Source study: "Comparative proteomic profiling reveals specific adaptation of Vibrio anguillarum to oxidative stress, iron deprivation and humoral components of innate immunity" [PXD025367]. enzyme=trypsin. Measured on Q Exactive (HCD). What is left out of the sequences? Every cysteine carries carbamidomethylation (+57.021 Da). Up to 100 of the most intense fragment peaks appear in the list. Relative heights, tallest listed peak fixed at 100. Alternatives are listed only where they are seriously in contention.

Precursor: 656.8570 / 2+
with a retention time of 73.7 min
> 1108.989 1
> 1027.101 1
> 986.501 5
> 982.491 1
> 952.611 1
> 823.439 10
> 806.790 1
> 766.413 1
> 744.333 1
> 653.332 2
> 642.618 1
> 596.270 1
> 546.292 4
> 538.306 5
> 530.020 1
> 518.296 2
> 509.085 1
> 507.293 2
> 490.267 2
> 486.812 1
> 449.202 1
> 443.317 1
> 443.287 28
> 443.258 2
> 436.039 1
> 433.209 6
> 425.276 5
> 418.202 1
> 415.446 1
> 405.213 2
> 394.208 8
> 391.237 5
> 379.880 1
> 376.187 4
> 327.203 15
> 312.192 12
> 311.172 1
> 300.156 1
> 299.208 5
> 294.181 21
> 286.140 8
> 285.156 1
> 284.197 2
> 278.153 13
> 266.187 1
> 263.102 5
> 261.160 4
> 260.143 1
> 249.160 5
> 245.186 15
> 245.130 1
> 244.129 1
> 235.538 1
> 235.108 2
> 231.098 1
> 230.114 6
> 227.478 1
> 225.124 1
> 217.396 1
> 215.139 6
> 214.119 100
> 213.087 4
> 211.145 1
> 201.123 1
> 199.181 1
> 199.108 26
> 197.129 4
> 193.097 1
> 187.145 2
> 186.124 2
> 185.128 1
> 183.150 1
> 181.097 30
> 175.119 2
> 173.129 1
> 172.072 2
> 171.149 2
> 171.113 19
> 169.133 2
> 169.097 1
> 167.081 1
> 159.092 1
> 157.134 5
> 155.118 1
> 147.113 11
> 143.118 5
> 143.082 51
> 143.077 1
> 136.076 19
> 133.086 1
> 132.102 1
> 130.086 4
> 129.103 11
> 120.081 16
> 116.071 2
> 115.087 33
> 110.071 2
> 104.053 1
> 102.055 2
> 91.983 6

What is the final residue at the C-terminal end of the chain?
That is lysine (K).

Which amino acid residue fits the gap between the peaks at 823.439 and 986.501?
Gap of 163.062 observed, consistent with residue mass 163.063 for tyrosine (Y).

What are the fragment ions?
y1 (147.113), y2 (278.153), y3 (391.237), y4 (538.306), y5 (653.332), y6 (766.413), y7 (823.439), y8 (986.501), b1 (143.082), b2 (214.119), b3 (327.203), b4 (490.267), y1-H2O (129.103), y1-NH3 (130.086), y2-H2O (260.143), a1 (115.087), a2 (186.124), a3 (299.208), internal-GI-CO (143.118), internal-AL-CO (157.134), internal-GI (171.113), internal-AL (185.128), internal-DF-CO (235.108), internal-LM (245.130), internal-FL (261.160), internal-DF (263.102), internal-GID (286.140), internal-IDF (376.187), internal-ALYG (405.213), internal-GIDF (433.209), internal-YGID (449.202), imm. M (104.053), imm. F (120.081), imm. Y (136.076)

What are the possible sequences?
[Carbamyl]-VALYGIDFLMK
ID confidence: probable

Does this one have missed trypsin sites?
No missed sites.